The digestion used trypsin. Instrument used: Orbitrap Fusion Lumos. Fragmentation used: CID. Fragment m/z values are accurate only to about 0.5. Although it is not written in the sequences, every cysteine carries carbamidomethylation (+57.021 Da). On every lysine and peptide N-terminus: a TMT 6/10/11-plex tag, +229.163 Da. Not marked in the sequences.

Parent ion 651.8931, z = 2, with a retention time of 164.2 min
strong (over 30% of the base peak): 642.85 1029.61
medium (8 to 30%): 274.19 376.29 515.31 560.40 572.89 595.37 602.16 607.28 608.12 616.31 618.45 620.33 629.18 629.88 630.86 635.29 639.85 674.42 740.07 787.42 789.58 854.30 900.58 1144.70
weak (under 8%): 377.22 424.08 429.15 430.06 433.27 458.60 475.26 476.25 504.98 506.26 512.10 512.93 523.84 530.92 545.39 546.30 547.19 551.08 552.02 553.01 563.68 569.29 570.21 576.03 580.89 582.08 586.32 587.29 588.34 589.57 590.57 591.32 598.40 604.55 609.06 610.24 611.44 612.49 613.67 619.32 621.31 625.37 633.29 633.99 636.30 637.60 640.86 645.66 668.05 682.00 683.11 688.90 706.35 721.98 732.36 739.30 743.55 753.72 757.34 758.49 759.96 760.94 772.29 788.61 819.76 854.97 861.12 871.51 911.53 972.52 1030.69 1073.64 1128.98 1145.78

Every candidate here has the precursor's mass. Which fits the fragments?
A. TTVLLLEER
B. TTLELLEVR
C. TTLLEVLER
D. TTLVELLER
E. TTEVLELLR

Answer: B

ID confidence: near certain
Annotation: y2 = 274.19 | y6 = 758.49 | y7 = 871.51 | y8 = 972.52 | b3 = 545.39 | b4 = 674.42 | b5 = 787.42 | b6 = 900.58 | b7 = 1029.61 | precursor-H2O^2 = 642.85 | b5 M+1 = 788.61 | b7 M+1 = 1030.69